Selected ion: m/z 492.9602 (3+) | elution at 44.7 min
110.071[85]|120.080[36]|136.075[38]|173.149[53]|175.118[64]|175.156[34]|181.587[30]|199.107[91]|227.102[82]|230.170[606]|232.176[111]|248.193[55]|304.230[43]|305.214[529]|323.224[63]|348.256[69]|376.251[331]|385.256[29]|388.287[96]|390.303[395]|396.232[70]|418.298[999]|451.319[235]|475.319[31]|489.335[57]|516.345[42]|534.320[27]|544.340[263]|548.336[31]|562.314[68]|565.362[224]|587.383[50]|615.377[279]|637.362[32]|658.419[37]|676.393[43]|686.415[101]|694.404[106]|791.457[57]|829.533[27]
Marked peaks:
- y1, 451.319
- y2, 565.362
- y3, 694.404
- y4, 791.457
- y4^2+, 396.232
- b1, 376.251
- b3, 544.340
- b4, 615.377
- b5, 686.415
- y2-17, 548.336
- y3-18, 676.393
- a1, 348.256
- a3, 516.345
- a4, 587.383
- a5, 658.419
- tag ion, 305.214
ID: (tmtpro)-APAAAPENK(tmtpro)
ID confidence: 0.99
Mass error: -0.4 ppm
Intensity explained: 44%
Bonds covered: 7 of 8
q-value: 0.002
Precursor neutral mass: 1475.859 Da
Residues whose order the peaks leave open: P2-A3

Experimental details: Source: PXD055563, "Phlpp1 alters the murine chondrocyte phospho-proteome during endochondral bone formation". Source organism: Mus musculus. The proteins had been digested by trypsin. Analysis was carried out on Orbitrap Fusion Lumos.